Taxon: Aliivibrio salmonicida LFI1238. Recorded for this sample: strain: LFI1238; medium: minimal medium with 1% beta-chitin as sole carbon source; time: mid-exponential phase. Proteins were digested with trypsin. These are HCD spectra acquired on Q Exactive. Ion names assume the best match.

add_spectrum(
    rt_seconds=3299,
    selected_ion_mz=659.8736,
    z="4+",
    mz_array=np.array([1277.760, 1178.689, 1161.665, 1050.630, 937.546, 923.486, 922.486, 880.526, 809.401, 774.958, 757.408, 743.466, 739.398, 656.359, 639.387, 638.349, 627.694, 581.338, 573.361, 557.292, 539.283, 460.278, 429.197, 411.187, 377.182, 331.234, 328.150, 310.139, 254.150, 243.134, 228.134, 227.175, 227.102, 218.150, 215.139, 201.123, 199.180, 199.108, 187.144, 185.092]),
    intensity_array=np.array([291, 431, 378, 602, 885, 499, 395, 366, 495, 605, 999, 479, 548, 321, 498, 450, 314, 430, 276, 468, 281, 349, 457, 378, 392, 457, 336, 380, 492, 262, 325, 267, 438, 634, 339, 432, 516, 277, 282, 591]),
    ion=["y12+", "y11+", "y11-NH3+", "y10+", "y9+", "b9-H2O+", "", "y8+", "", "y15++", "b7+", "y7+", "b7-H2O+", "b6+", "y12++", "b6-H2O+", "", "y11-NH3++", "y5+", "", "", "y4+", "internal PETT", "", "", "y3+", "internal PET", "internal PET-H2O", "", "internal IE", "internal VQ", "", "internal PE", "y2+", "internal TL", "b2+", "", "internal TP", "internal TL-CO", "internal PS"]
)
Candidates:
* SLKPETTPSFGTLVQLGHAVIELAK: very high, 99%
Modified residues: none; Elemental formula: C120H198N30O36; Calculated mass: 2635.4585 Da; Intensity explained: 77%; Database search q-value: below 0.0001; Species: Aliivibrio salmonicida; Observed mass: 2635.465 Da